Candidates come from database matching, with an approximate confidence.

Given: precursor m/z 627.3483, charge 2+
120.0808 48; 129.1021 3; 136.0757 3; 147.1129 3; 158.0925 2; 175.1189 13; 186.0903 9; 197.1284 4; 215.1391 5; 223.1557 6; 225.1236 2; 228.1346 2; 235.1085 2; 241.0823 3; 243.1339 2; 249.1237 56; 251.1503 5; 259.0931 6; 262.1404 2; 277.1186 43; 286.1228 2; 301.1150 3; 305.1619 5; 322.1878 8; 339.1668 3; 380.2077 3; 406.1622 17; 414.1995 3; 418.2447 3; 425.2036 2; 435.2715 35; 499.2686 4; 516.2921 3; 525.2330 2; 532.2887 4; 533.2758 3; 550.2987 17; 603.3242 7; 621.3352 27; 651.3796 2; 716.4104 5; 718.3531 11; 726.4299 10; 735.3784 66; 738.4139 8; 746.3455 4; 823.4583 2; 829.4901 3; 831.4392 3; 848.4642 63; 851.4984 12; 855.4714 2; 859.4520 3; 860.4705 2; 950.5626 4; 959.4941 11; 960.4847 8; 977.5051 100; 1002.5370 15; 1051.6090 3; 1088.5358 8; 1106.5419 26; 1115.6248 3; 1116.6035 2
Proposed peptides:
  HLFEPIPPFR isolated at M+1 | fairly high, 90%
Calculated monoisotopic mass: 1251.6764 Da
Neutral mass: 1252.682 Da (M+1 peak)
Matched peaks:
ion	m/z
y1	175.12
y2	322.19
y4	516.29
y6	726.43
y7	855.47
y8	1002.54
y9	1115.62
b2	251.15
y1-NH3	158.09
y2-NH3	305.16
y4-NH3	499.27
b3-H2O	380.21
a2	223.16
Imm-F	120.08
Probably co-isolated: FEELNADLFR [z=2] - b2 277.12, b3 406.16, y3 435.27, y4 550.30, y5 621.34, y6 735.38, y7 848.46, y8 977.51, y9 1106.54

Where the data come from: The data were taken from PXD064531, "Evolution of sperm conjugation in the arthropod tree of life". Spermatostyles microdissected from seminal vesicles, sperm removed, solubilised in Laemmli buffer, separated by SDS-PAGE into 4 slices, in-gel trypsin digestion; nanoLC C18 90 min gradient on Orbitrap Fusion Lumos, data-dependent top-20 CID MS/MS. Recorded for this sample: organism: Cuerna striata; material: spermatostyles (pooled from several males); extract: SDS-PAGE gel slice, in-gel tryptic digest; fraction: gel slice 2. Proteolytic enzyme: trypsin. For these measurements the instrument was Orbitrap Fusion Lumos.